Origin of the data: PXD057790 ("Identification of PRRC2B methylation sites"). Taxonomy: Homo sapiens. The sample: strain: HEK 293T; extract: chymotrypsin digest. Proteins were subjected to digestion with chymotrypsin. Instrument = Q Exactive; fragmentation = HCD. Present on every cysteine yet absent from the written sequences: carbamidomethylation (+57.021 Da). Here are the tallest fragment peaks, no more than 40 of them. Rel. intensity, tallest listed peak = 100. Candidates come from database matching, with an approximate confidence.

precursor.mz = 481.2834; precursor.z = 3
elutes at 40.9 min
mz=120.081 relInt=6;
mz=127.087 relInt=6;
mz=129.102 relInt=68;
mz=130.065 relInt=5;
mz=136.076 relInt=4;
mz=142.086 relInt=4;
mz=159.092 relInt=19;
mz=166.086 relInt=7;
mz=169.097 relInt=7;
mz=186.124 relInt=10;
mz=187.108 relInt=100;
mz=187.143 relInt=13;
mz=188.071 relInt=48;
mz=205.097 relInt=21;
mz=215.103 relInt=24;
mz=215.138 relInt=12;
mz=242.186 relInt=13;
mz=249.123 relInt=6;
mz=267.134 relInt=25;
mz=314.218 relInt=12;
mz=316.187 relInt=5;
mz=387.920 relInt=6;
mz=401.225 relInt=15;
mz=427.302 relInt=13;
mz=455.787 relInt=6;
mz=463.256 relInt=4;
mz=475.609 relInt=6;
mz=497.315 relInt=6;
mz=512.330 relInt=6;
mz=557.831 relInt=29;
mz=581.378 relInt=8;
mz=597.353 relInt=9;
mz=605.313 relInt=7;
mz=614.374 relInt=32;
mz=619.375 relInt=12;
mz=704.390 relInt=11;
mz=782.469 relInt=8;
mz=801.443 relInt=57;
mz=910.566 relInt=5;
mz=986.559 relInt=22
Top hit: DVIKGKPVRIMW
Confidence: 99%
Competing matches: nothing close
Modified residues: none | Mass error: +0.6 ppm | Share of listed intensity explained: 61% | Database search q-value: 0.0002 | Measured neutral mass: 1440.828 Da
Marked peaks: 159.092 (imm W), 186.124 (int KG), 187.108 (a2), 205.097 (y1), 215.103 (b2), 242.186 (int IK), 314.218 (int KGK), 401.225 (y6++), 427.302 (int IKGK), 475.609 (precursor-NH3+++), 497.315 (b9++), 557.831 (y9++), 597.353 (int PVRIM), 614.374 (y10++), 619.375 (b11++), 704.390 (y5), 801.443 (y6), 986.559 (y8)